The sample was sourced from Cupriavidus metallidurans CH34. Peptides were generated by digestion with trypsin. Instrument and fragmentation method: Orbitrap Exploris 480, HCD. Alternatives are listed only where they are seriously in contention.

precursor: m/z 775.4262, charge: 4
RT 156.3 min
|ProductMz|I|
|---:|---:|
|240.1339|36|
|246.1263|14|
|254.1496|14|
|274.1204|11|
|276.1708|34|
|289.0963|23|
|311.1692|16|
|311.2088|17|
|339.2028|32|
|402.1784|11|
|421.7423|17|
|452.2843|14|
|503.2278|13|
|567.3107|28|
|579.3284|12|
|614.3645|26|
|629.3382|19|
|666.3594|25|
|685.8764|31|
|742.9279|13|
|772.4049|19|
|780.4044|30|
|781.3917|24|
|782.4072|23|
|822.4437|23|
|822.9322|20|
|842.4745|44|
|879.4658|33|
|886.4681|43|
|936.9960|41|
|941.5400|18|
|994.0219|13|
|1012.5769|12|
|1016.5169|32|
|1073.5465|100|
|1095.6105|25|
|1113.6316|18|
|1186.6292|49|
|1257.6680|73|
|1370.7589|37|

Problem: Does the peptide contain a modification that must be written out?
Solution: Yes, report carbamidomethylation on C16.

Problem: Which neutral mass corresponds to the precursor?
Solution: 3097.676 Da, found by subtracting 1.00728 from the m/z and multiplying the difference by 4.

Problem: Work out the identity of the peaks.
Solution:
  579.3284 y(5)
  666.3594 y(6)
  780.4044 y(7)
  879.4658 y(8)
  1016.5169 y(9)
  1073.5465 y(10)
  1186.6292 y(11)
  1257.6680 y(12)
  629.3382 y(12)++
  1370.7589 y(13)
  685.8764 y(13)++
  822.4437 y(15)++
  886.4681 y(17)++
  936.9960 y(18)++
  276.1708 b(2)
  614.3645 b(6)
  842.4745 b(8)
  421.7423 b(8)++
  941.5400 b(9)
  1012.5769 b(10)
  1113.6316 b(11)
  1095.6105 b(11)-H2O
  240.1339 PAA internal
  246.1263 C[Carbamidomethyl]I-CO internal
  274.1204 C[Carbamidomethyl]I internal
  289.0963 GAC[Carbamidomethyl] internal
  339.2028 PAAV internal
  402.1784 GAC[Carbamidomethyl]I internal
  452.2843 PAAVI internal
  567.3107 PAAVID internal

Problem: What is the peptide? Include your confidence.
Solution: FKPAAVIDVATLTGAC[Carbamidomethyl]IIALGHVNSGLYAR
P(correct): 99%
Alternative assignments: -

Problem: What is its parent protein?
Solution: Probable cytosol aminopeptidase (pepA, Q1LJJ6), residues 381 to 410.